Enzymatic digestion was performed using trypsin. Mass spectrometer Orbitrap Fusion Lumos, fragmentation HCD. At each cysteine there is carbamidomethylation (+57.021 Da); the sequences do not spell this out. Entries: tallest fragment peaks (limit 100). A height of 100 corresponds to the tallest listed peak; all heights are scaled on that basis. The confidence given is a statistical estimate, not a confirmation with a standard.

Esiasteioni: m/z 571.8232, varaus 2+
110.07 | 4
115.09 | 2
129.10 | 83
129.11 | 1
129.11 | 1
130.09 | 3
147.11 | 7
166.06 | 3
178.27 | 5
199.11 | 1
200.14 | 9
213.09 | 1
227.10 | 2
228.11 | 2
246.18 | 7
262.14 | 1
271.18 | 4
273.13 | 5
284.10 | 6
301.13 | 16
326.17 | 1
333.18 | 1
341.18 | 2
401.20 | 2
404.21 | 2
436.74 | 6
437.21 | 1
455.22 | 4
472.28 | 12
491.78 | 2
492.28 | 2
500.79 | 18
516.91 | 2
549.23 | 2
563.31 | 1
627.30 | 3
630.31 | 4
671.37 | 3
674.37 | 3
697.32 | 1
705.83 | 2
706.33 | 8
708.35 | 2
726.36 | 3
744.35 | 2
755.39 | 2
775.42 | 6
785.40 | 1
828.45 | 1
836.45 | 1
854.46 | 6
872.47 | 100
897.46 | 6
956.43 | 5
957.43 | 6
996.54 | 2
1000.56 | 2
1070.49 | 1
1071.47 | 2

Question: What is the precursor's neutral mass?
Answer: 1141.632 Da = 2 × (m/z − 1.00728).

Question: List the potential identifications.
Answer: AAKPTTTPEVK (high, 99%)

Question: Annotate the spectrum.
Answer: 147.11 -> y(1), 246.18 -> y(2), 472.28 -> y(4), 674.37 -> y(6), 775.42 -> y(7), 872.47 -> y(8), 436.74 -> y(8)++, 1000.56 -> y(9), 500.79 -> y(9)++, 271.18 -> b(3), 671.37 -> b(7), 897.46 -> b(9), 996.54 -> b(10), 129.10 -> y(1)-H2O, 130.09 -> y(1)-NH3, 854.46 -> y(8)-H2O, 491.78 -> y(9)-H2O++, 492.28 -> y(9)-NH3++, 115.09 -> a(2), 563.31 -> prec-NH3++, 199.11 -> PT internal, 200.14 -> AK internal, 227.10 -> PE internal, 326.17 -> PEV internal, 401.20 -> PTTT internal, 627.30 -> PTTTPE internal
Further peaks fit a co-eluting peptide: YHPDKNPDNPEAADK, 3+, precursor 570.93. Ions: 262.14 -> y(2), 301.13 -> b(2), 333.18 -> y(3), 404.21 -> y(4), 630.31 -> y(6), 744.35 -> y(7), 956.43 -> y(9)